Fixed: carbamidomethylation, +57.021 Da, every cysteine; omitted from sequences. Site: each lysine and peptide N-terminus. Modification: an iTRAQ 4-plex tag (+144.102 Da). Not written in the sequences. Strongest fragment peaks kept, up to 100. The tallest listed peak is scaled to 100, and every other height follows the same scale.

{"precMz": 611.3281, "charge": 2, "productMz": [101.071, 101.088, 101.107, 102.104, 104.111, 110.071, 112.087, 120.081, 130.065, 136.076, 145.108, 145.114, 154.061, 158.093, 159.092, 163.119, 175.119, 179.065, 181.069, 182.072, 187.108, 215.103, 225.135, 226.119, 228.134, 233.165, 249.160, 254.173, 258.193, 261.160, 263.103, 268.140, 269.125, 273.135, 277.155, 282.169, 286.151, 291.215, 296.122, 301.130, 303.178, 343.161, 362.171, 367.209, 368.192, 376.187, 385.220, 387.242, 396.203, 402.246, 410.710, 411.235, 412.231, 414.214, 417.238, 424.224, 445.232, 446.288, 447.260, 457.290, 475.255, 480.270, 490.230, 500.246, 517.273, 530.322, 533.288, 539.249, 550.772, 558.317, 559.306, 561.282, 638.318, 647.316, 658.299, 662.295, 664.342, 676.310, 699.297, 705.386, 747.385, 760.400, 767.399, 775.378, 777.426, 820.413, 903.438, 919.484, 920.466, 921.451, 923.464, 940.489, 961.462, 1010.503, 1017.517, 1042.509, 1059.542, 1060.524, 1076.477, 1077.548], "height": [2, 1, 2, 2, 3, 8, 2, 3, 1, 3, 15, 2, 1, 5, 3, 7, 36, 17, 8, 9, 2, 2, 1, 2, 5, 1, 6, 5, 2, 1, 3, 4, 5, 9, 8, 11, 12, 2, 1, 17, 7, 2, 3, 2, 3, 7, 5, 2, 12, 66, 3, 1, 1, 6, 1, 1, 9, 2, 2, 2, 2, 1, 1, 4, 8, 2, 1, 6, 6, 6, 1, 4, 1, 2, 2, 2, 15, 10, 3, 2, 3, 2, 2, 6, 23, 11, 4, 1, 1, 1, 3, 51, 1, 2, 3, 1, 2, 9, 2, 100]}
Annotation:
175.119  y1
303.178  y2
402.246  y3
517.273  y4
664.342  y5
777.426  y6
940.489  y7
282.169  b1
445.232  b2
558.317  b3
705.386  b4
820.413  b5
410.710  b5^2
919.484  b6
158.093  y1-NH3
286.151  y2-NH3
385.220  y3-NH3
500.246  y4-NH3
647.316  y5-NH3
760.400  y6-NH3
923.464  y7-NH3
254.173  a1
417.238  a2
530.322  a3
187.108  int. DV-CO
215.103  int. DV
228.134  int. VQ
233.165  int. LF-CO
249.160  int. YL-CO
261.160  int. LF
263.103  int. FD
277.155  int. YL
343.161  int. DVQ
362.171  int. FDV
376.187  int. LFD
424.224  int. YLF
475.255  int. LFDV
490.230  int. FDVQ
539.249  int. YLFD
101.071  imm Q
110.071  imm H
112.087  imm R-NH3
120.081  imm F
136.076  imm Y
145.108  cleaved tag
Assignment: HYLFDVQR, confident, 99%
Molecular formula: C54[13C]3H84N15[15N]O14 | Calculated mass: 1220.6424 Da | Matched intensity: 55% | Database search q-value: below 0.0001 | Source protein: ATP synthase peripheral stalk subunit b, mitochondrial (Atp5pb, Q9CQQ7) | Residues: 164-171 | Organism: Mus musculus | Order taken from the database: none

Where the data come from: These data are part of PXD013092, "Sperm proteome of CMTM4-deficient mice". Sample source (organism): Mus musculus. Sample details: material: sperm; itraq mix: Cmtm4 knockout and wild type. Digestion protease: trypsin. Measurements were performed with Q Exactive as the instrument.